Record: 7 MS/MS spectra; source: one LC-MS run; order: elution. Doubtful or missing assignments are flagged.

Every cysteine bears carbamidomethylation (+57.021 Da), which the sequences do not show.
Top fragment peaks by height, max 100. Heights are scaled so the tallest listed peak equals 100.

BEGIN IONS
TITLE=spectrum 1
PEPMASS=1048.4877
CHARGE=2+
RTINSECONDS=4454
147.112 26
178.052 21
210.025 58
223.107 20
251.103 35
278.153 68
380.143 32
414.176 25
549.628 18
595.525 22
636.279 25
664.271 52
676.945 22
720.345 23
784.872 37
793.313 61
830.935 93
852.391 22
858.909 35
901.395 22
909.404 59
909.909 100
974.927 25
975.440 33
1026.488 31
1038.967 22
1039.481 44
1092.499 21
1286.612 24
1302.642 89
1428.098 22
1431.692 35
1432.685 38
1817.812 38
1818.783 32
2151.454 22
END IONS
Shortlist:
* SYEFHEPLRTQNAEDMK with an M+1 precursor, near certain
Modified residues: none
Explained peaks:
m/z 147.112: y1
m/z 278.153: y2
m/z 1092.499: y9
m/z 1302.642: y11
m/z 1431.692: y12
m/z 784.872: y13²⁺
m/z 251.103: b2
m/z 380.143: b3
m/z 664.271: b5
m/z 793.313: b6
m/z 1817.812: b15
m/z 909.404: b15²⁺
m/z 974.927: b16²⁺
m/z 223.107: a2
m/z 636.279: a5
m/z 1038.967: p-H2O²⁺
m/z 1039.481: p-NH3²⁺
m/z 414.176: internal-EFH
m/z 909.909: b15²⁺ iso1
m/z 1432.685: y12 iso1

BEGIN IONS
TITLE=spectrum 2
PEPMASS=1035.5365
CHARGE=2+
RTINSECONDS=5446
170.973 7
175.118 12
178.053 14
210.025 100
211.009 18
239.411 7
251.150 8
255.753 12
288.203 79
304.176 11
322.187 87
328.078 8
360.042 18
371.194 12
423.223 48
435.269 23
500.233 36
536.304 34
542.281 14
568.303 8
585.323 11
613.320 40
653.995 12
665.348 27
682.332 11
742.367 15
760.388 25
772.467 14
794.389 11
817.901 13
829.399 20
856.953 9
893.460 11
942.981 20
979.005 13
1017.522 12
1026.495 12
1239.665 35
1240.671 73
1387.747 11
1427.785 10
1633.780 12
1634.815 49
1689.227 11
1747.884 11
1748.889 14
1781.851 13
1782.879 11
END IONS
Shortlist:
* IAHISCFPGPTDKQIDIR with an M+2 precursor, very likely
Modified residues: only the fixed ones
Explained peaks:
m/z 175.118: y1
m/z 288.203: y2
m/z 772.467: y6
m/z 1239.665: y11
m/z 1633.780: y14
m/z 322.187: b3
m/z 435.269: b4
m/z 682.332: b6
m/z 829.399: b7
m/z 304.176: b3-H2O
m/z 1240.671: y11 iso1

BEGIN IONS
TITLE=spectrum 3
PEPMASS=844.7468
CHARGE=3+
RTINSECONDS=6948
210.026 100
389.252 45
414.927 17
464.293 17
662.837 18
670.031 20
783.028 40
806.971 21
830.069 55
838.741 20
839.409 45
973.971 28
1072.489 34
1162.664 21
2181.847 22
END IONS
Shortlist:
* NTVRDHPTTGEELTQEVVDTIR, carrying a sodium ion in place of a proton (+21.982 Da) at an undetermined site, long shot
Explained peaks:
m/z 389.252: y3
m/z 662.837: y11²⁺
m/z 973.971: y17²⁺
m/z 1072.489: b19²⁺
m/z 838.741: p-H2O³⁺

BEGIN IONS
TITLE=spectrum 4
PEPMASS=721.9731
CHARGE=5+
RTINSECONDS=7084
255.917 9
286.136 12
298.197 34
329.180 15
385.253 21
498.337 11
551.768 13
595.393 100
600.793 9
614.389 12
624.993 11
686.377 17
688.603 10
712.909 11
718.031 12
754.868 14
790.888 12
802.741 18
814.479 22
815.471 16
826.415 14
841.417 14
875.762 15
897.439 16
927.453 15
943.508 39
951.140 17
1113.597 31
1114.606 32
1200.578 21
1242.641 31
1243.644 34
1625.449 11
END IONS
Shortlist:
* DALEQQRYPVPCAVALHHHDLLSGAACPILPR with an M+1 precursor, toss-up
Explained peaks:
m/z 385.253: y3
m/z 498.337: y4
m/z 595.393: y5
m/z 298.197: y5²⁺
m/z 841.417: b7
m/z 1200.578: b10
m/z 600.793: b10²⁺
m/z 1243.644: y23-H2O²⁺
m/z 897.439: b16-H2O²⁺
m/z 329.180: internal-LSGA

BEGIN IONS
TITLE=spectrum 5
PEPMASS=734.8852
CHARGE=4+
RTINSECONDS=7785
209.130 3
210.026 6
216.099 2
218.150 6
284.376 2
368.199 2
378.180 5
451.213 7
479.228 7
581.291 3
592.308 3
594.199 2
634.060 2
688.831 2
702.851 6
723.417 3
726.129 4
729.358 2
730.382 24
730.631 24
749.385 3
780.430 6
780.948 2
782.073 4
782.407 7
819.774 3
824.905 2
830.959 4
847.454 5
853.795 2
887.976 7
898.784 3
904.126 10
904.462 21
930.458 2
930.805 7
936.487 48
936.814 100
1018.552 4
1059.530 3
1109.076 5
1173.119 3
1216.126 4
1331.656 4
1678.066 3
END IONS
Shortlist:
* KPGMTRDDLFNTNASIVRDLVITCAK with an M+1 precursor, near certain
Modified residues: only the fixed ones
Explained peaks:
m/z 218.150: y2
m/z 378.180: y3
m/z 479.228: y4
m/z 592.308: y5
m/z 723.417: y13²⁺
m/z 780.430: y14²⁺
m/z 830.959: y15²⁺
m/z 887.976: y16²⁺
m/z 904.126: y24³⁺
m/z 936.487: y25³⁺
m/z 451.213: b8²⁺
m/z 581.291: b10²⁺
m/z 688.831: b12²⁺
m/z 824.905: b15²⁺
m/z 782.073: b21³⁺
m/z 819.774: b22³⁺
m/z 930.458: b25³⁺
m/z 209.130: b2-NH3
m/z 730.382: p-NH3⁴⁺
m/z 730.631: p-NH3⁴⁺ iso1
m/z 782.407: b21³⁺ iso1
m/z 904.462: y24³⁺ iso1
m/z 936.814: y25³⁺ iso1

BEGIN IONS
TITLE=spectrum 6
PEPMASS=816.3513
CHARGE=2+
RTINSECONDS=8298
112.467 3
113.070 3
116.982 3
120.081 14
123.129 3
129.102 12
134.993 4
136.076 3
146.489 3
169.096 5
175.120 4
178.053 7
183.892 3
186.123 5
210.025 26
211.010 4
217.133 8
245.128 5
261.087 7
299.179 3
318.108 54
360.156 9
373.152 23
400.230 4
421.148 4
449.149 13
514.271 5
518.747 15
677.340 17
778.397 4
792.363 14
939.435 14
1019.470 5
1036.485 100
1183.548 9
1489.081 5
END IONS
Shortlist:
* YN(-17.03)GMFPFDYNGPAR, likely
Explained peaks:
m/z 175.120: y1
m/z 400.230: y4
m/z 514.271: y5
m/z 677.340: y6
m/z 792.363: y7
m/z 939.435: y8
m/z 1036.485: y9
m/z 518.747: y9²⁺
m/z 1183.548: y10
m/z 261.087: b2
m/z 318.108: b3
m/z 449.149: b4
m/z 1019.470: y9-NH3
m/z 169.096: internal-PA
m/z 217.133: internal-FP-CO
m/z 245.128: internal-FP
m/z 360.156: internal-PFD
m/z 120.081: F immonium
m/z 136.076: Y immonium

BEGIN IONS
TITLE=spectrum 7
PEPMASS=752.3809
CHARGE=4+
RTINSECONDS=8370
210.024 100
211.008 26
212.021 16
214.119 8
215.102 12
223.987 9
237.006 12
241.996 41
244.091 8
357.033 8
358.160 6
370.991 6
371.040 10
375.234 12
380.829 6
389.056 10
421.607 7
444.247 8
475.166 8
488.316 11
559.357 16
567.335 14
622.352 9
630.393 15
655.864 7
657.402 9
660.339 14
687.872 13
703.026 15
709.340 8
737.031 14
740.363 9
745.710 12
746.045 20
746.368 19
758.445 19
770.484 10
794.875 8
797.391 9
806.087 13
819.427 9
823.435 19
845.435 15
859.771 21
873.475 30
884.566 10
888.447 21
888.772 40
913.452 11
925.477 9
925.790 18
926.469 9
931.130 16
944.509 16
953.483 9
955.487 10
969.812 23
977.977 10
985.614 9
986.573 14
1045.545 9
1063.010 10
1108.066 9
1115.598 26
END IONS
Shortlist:
* VDQSCEMLRQLGVDMKELDQAALSIR with an M+1 precursor, near certain
Modified residues: only the fixed ones
Explained peaks:
m/z 375.234: y3
m/z 488.316: y4
m/z 559.357: y5
m/z 630.393: y6
m/z 758.445: y7
m/z 873.475: y8
m/z 986.573: y9
m/z 1115.598: y10
m/z 622.352: y11²⁺
m/z 687.872: y12²⁺
m/z 823.435: y15²⁺
m/z 806.087: y21³⁺
m/z 888.447: y23³⁺
m/z 931.130: y24³⁺
m/z 215.102: b2
m/z 709.340: b12²⁺
m/z 358.160: internal-ELD

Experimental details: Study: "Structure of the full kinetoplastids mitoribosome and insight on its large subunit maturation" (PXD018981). The study covers Leishmania tarentolae and Trypanosoma cruzi cruzi. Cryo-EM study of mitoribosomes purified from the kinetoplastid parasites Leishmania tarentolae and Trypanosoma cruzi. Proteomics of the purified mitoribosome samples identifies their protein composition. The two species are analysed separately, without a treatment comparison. Proteins were cut into peptides with trypsin. Spectra from Q Exactive.